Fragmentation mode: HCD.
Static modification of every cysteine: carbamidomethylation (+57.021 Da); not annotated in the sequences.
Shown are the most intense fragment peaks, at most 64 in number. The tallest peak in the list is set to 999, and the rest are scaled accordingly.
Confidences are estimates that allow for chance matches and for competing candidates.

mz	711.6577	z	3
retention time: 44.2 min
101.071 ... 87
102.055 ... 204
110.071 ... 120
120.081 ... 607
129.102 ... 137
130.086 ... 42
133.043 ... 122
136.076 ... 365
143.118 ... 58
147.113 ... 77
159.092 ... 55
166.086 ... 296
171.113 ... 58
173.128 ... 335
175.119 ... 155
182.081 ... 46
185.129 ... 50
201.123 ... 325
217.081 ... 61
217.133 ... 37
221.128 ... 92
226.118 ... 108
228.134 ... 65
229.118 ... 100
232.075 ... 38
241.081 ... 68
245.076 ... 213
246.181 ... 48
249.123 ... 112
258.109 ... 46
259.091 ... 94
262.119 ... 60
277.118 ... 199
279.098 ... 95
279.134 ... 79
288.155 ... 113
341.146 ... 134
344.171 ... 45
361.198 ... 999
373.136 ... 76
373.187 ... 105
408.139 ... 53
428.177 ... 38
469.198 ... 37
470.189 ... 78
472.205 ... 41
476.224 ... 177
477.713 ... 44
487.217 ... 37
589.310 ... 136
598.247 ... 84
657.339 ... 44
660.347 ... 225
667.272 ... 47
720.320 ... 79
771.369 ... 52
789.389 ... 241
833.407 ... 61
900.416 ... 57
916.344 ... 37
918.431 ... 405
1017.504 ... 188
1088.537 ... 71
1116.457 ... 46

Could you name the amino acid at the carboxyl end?
The residue is arginine (R).

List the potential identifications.
SLSPQDEQCAVEEALDWR (near certain)

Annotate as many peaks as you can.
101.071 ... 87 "Q immonium"
102.055 ... 204 "E immonium"
110.071 ... 120 "?"
120.081 ... 607 "?"
129.102 ... 137 "?"
130.086 ... 42 "?"
133.043 ... 122 "C(cam) immonium"
136.076 ... 365 "?"
143.118 ... 58 "int(AV-CO)"
147.113 ... 77 "?"
159.092 ... 55 "W immonium"
166.086 ... 296 "?"
171.113 ... 58 "int(AV)"
173.128 ... 335 "a2"
175.119 ... 155 "y1"
182.081 ... 46 "?"
185.129 ... 50 "int(AL)"
201.123 ... 325 "b2"
217.081 ... 61 "int(DE-CO)"
217.133 ... 37 "?"
221.128 ... 92 "?"
226.118 ... 108 "int(PQ)"
228.134 ... 65 "?"
229.118 ... 100 "int(VE)"
232.075 ... 38 "int(CA)"
241.081 ... 68 "int(EE-H2O)"
245.076 ... 213 "int(DE)"
246.181 ... 48 "?"
249.123 ... 112 "?"
258.109 ... 46 "int(EQ)"
259.091 ... 94 "int(EE)"
262.119 ... 60 "?"
277.118 ... 199 "?"
279.098 ... 95 "?"
279.134 ... 79 "?"
288.155 ... 113 "b3"
341.146 ... 134 "int(PQD)"
344.171 ... 45 "y2-NH3"
361.198 ... 999 "y2"
373.136 ... 76 "int(QDE)"
373.187 ... 105 "?"
408.139 ... 53 "?"
428.177 ... 38 "int(SPQD)"
469.198 ... 37 "?"
470.189 ... 78 "int(PQDE)"
472.205 ... 41 "?"
476.224 ... 177 "y3"
477.713 ... 44 "?"
487.217 ... 37 "?"
589.310 ... 136 "y4"
598.247 ... 84 "int(PQDEQ)"
657.339 ... 44 "?"
660.347 ... 225 "y5"
667.272 ... 47 "?"
720.320 ... 79 "?"
771.369 ... 52 "?"
789.389 ... 241 "y6"
833.407 ... 61 "?"
900.416 ... 57 "y7-H2O"
916.344 ... 37 "?"
918.431 ... 405 "y7"
1017.504 ... 188 "y8"
1088.537 ... 71 "y9"
1116.457 ... 46 "b10"